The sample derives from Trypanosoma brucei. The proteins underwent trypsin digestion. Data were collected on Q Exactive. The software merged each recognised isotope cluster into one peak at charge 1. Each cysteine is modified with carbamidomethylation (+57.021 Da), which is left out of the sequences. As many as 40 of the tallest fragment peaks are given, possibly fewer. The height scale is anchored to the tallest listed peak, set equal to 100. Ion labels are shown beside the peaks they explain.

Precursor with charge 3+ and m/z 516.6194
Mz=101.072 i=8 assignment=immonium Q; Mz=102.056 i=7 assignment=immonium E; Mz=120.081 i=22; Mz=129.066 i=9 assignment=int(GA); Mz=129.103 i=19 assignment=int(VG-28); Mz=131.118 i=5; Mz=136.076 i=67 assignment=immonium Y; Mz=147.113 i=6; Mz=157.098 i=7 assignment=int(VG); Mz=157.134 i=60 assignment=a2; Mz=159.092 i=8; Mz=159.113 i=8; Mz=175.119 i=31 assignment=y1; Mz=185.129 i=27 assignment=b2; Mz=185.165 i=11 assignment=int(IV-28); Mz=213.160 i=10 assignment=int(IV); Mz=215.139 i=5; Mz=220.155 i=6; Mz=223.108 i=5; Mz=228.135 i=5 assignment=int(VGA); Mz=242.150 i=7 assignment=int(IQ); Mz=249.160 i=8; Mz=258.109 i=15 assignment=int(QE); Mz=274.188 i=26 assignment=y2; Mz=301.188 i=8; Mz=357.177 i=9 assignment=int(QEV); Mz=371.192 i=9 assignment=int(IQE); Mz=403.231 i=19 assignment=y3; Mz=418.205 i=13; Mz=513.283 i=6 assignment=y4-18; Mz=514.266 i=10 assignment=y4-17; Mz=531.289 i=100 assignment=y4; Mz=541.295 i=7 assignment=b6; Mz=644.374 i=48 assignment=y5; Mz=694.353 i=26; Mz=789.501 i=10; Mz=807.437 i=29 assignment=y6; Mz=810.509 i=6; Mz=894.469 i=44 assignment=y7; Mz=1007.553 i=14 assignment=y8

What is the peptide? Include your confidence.
AIVGAELSYIQEVR (prob. 0.99)

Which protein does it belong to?
60S ribosomal protein L24, putative (Tb10.70.1540, Q38B56), residues 85 to 98 (not unique: other genes encoding it, 1).